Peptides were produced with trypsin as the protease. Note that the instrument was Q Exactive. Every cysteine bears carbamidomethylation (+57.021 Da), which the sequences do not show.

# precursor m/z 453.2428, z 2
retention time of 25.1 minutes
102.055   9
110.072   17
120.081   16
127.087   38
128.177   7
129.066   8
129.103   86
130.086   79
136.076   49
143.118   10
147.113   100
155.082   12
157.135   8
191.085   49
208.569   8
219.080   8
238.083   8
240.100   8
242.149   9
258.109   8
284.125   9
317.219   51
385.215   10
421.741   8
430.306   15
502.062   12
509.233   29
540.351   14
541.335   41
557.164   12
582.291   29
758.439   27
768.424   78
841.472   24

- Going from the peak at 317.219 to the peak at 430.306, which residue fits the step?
  Gap of 113.087 observed, consistent with residue mass 113.084 for leucine or isoleucine (L/I).

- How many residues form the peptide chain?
  The peptide has 8 residues.

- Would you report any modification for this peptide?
  Yes. Modification list: oxidation on M1.

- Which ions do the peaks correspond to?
  y1	147.113
y1-H2O	129.103
y1-NH3	130.086
y3	317.219
a2	191.085
y5-NH3	541.335
b6-CH4SO	582.291
y7	758.439
y4	430.306
b2-CH4SO	155.082
b3-CH4SO	284.125
immonium E	102.055
internal QL	242.149
internal EQ-H2O	240.100
b2	219.080
internal EQ	258.109

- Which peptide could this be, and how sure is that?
  M[+15.9949]AEQLGIK - 0.99

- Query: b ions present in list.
  b2.

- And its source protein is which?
  SirA family protein (TPE_1194, S6A8E5, Treponema pedis), residues 47 to 54.

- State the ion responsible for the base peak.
  Peak m/z 147.113 -> y1: the last residue (K), charge 1+.

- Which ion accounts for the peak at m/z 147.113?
  m/z 147.113 represents y1, namely the last residue (K), charge 1+.